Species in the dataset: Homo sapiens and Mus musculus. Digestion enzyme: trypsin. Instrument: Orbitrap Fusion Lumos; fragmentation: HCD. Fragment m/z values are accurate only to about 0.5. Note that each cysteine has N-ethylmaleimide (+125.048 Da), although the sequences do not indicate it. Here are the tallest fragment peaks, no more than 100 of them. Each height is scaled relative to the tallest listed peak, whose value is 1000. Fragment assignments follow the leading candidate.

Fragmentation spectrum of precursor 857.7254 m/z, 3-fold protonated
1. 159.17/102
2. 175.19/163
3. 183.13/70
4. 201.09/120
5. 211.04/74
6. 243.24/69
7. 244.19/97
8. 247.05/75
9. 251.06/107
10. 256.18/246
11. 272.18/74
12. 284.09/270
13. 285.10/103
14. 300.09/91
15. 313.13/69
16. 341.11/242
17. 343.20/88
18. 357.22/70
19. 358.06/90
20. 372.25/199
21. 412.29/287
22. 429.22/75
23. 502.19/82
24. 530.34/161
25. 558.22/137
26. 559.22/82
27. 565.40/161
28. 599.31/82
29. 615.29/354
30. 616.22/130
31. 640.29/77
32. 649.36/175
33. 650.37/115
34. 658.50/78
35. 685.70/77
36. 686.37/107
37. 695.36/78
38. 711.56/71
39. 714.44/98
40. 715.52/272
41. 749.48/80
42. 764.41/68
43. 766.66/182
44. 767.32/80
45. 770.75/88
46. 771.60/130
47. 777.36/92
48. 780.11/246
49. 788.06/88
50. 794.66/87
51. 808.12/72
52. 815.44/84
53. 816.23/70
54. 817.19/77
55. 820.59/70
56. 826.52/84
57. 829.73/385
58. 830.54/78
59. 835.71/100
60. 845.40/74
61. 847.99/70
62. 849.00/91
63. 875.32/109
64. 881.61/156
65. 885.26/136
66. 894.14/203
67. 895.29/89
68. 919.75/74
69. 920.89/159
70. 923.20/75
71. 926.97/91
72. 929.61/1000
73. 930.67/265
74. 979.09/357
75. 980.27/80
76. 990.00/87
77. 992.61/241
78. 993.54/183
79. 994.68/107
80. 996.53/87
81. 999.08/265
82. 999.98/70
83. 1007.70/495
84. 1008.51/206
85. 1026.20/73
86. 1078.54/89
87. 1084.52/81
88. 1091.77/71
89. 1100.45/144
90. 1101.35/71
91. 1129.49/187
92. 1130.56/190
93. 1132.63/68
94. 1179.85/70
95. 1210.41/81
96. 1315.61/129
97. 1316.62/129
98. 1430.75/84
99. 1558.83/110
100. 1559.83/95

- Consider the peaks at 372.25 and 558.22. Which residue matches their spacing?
  The interval measures 185.97 and matches tryptophan (W), residue mass 186.08.

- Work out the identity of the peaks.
  175.19 [y1] | 502.19 [y4] | 649.36 [y5] | 764.41 [y6] | 992.61 [y7] | 1129.49 [y8] | 565.40 [y8²⁺] | 1315.61 [y10] | 658.50 [y10²⁺] | 715.52 [y11²⁺] | 1558.83 [y12] | 780.11 [y12²⁺] | 829.73 [y13²⁺] | 894.14 [y14²⁺] | 929.61 [y15²⁺] | 979.09 [y16²⁺] | 1007.70 [y17²⁺] | 1100.45 [y18²⁺] | 766.66 [y19³⁺] | 372.25 [b3] | 558.22 [b4] | 615.29 [b5] | 714.44 [b6] | 820.59 [y13-H2O²⁺] | 1091.77 [y18-H2O²⁺] | 767.32 [b7-H2O] | 996.53 [b9-NH3] | 247.05 [a2] | 686.37 [a6] | 159.17 [imm W] | 616.22 [b5+i] | 993.54 [y7+i] | 1316.62 [y10+i] | 1559.83 [y12+i]

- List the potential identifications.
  {"(-17.03)-QYPWGVAEVENGEHCDFTILR": "99%"}

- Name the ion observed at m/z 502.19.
  What appears at m/z 502.19 is y4, namely the last 4 residues (TILR), charge 1+.

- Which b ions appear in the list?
  b3, b4, b5 and b6.

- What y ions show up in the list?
  y1, y4, y5, y6, y7, y8, y10, y11, y12, y13, y14, y15, y16, y17, y18 and y19.